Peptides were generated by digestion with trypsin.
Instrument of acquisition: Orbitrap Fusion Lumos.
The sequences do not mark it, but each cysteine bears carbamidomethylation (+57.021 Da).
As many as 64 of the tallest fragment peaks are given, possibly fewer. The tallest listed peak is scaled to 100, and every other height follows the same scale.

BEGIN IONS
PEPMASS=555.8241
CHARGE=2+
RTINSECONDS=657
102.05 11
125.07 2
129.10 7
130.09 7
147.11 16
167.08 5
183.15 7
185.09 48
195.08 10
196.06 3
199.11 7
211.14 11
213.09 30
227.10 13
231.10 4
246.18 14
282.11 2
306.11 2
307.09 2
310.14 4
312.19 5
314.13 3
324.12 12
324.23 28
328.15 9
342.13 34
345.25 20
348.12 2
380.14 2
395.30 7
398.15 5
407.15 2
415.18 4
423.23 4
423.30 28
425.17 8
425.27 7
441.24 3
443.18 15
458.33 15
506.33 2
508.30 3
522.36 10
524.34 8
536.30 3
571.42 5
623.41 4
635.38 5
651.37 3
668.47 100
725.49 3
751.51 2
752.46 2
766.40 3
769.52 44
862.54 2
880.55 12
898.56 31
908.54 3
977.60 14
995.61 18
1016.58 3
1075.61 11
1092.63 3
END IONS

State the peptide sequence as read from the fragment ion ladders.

With a charge of 2+, the precursor at m/z 555.8241 amounts to 1109.634 Da as a neutral molecule.

Stepping through the y ions from the C-terminus, beginning from water plus a proton (19.018):
y1 147.11: +128.09 = K
y2 246.18: +99.07 = V
y3 345.25: +99.07 = V
y4 458.33: +113.08 = L/I
y5 571.42: +113.09 = L/I
y6 668.47: +97.05 = P
y7 769.52: +101.05 = T
y8 898.56: +129.04 = E
y9 995.61: +97.05 = P
From the final y ion to the whole peptide (MH+): 115.03 = D

b-ion series, N-terminus onward, starting at 1.007 (a proton):
b2 213.09: +212.08 = possibly D + P (order not shown)
b3 342.13: +129.04 = E
b4 443.18: +101.05 = T
b? 766.40: +323.22 = a gap, not read here
From the last b ion to the whole peptide (MH+ - H2O): 326.23 = a gap, not read here

The matching sequence is DPETPIIVVK, which has a calculated mass of 1109.633 Da. The steps do not tell L from I, so the letters chosen there are not shown by the ladders.

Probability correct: 99%
Assigned peaks:
y1	147.11
y2	246.18
y3	345.25
y4	458.33
y5	571.42
y6	668.47
y7	769.52
y8	898.56
y9	995.61
b2	213.09
b3	342.13
b4	443.18
b7	766.40
y1-H2O	129.10
y1-NH3	130.09
y7-H2O	751.51
y8-H2O	880.55
y9-H2O	977.60
b2-H2O	195.08
b3-H2O	324.12
b4-H2O	425.17
a2	185.09
a3	314.13
a4	415.18
internal-PI-CO	183.15
internal-TP	199.11
internal-PI	211.14
internal-PE	227.10
internal-ET	231.10
internal-PET-H2O	310.14
internal-TPI	312.19
internal-PII	324.23
internal-PET	328.15
internal-PIIV	423.30
internal-TPII	425.27
internal-ETPI	441.24
internal-PIIVV	522.36
internal-PETPII	651.37
imm(E)	102.05